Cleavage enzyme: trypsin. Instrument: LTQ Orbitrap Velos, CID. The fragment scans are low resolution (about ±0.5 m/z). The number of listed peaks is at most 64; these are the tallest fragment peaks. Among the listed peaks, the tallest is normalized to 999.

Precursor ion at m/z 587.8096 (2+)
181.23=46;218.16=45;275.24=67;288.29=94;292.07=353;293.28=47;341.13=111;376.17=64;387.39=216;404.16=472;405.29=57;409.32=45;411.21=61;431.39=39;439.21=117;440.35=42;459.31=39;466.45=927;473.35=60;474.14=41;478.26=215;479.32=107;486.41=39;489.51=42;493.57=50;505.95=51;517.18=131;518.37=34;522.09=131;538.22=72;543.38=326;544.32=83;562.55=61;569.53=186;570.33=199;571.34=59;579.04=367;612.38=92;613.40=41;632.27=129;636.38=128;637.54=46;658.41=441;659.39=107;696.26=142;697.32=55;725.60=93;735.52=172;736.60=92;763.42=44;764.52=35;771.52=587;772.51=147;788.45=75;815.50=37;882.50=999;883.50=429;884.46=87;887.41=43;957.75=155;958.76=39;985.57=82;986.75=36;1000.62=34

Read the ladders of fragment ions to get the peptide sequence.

The precursor ion (m/z 587.8096, charge 2+) has a neutral mass of 1173.605 Da.

y ladder (C-terminus first), start = water + proton (19.018):
y2 288.29: +269.27 = a mass that would fit L/I + R
y3 387.39: +99.10 = V
y4 486.41: +99.02 = V
y5 543.38: +56.97 = G
y6 658.41: +115.03 = D
y7 771.52: +113.11 = L/I
y8 957.75: +186.23 = W
Beyond the last y ion, up to the whole peptide (MH+): 216.86 = a mass that would fit C(+57.02) + G

In the b series, reading runs from the N-terminus and begins at a proton (1.007):
b2 218.16: +217.15 = a mass that would fit C(+57.02) + G
b3 404.16: +186.00 = W
b4 517.18: +113.02 = L/I
b5 632.27: +115.09 = D
b 788.45: +156.18 = a mass that would fit R, or G + V
b 887.41: +98.96 = V
b 1000.62: +113.21 = L/I
Whole peptide (MH+, less water) minus the last b ion: 155.98 = R

The steps fix <217.15>WLDGVVLR, where a mass stands for residues that they leave open. L is written for L/I.

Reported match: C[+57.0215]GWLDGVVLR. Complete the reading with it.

The gap of 217.15 is C[+57.0215]G, calculated 217.052.
Total: 1173.596 Da calculated, 1173.605 Da from the precursor.

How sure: very high, 99%
Explained peaks:
* 218.16 = b(2)
* 288.29 = y(2)
* 376.17 = a(3)
* 387.39 = y(3)
* 404.16 = b(3)
* 405.29 = b(3) 13C
* 486.41 = y(4)
* 517.18 = b(4)
* 518.37 = b(4) 13C
* 543.38 = y(5)
* 544.32 = y(5) 13C
* 579.04 = parent-H2O^2
* 632.27 = b(5)
* 658.41 = y(6)
* 659.39 = y(6) 13C
* 771.52 = y(7)
* 772.51 = y(7) 13C
* 788.45 = b(7)
* 887.41 = b(8)
* 957.75 = y(8)
* 958.76 = y(8) 13C
* 1000.62 = b(9)